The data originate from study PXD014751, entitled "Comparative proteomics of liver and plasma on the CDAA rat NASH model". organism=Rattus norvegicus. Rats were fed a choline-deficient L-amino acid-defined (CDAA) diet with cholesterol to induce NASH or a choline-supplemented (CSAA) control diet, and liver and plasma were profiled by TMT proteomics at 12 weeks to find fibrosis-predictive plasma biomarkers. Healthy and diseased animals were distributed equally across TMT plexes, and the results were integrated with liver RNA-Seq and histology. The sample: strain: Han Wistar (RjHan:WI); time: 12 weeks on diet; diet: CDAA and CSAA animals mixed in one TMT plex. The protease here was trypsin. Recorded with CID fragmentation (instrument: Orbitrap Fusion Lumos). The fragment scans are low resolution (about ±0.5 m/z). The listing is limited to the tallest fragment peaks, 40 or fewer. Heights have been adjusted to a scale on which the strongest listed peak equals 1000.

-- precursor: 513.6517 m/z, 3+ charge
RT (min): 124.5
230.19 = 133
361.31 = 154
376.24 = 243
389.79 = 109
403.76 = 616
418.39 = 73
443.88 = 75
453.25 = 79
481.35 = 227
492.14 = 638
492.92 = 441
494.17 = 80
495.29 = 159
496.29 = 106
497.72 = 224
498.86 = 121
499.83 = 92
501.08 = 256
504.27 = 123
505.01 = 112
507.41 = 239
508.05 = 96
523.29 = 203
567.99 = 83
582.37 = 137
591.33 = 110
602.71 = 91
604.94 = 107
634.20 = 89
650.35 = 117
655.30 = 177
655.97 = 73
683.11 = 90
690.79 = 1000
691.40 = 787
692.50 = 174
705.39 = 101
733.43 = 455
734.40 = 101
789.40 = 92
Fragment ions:
| m/z | ion |
|---|---|
| 376.24 | y1 +K(tmt) |
| 733.43 | y4 +PLF |
| 495.29 | y6^2 +VR |
| 604.94 | y8^2 +YG |
| 650.35 | b4 |
| 582.37 | b8^2 |
| 403.76 | b5^2 or y8^3 |
| 734.40 | y4 iso1 |
Proposed peptide: (tmt)-TYGVRPLFK(tmt)
Match confidence: confident, 99%
Lower-ranked matches: n/a
Mods: a TMT 6/10/11-plex tag on the N-terminus and a TMT 6/10/11-plex tag on K9; Molecular formula: C68[13C]8H121N15[15N]2O16; Error: -3.5 ppm; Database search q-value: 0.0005; Source protein: Asparagine synthetase [glutamine-hydrolyzing] (Asns, P49088); Position in protein: 139-147; Taxon: Rattus norvegicus; Order not fixed by the main ion series: Y2-G3, P6-F8